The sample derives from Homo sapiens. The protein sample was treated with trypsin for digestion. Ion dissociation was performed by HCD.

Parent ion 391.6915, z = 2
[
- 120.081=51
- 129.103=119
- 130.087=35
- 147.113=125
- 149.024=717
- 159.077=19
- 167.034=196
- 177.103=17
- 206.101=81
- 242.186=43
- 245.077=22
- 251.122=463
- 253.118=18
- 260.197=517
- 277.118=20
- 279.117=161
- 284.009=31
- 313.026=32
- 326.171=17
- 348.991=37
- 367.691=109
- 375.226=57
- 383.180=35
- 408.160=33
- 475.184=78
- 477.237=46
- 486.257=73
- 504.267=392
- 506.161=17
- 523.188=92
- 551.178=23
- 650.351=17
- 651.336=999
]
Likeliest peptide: MFQ[+0.9840]DIK (high, 99%)
Modified residues: deamidation on Q3
Chemical formula: C35H55N7O11S
Monoisotopic mass: 781.3680 Da
Residues the ladder does not order: none
Interpreted peaks: imm F = 120.081, y1-H2O = 129.103, y1-NH3 = 130.087, y1 = 147.113, y2-H2O = 242.186, internal-Q[+0.9840]D = 245.077, a2 = 251.122, y2 = 260.197, internal-FQ[+0.9840] = 277.118, b2 = 279.117, y5++ = 326.171, y3 = 375.226, p-NH3++ = 383.180, b3 = 408.160, y4-H2O = 486.257, y4 = 504.267, b4-NH3 = 506.161, b4 = 523.188, y5 = 651.336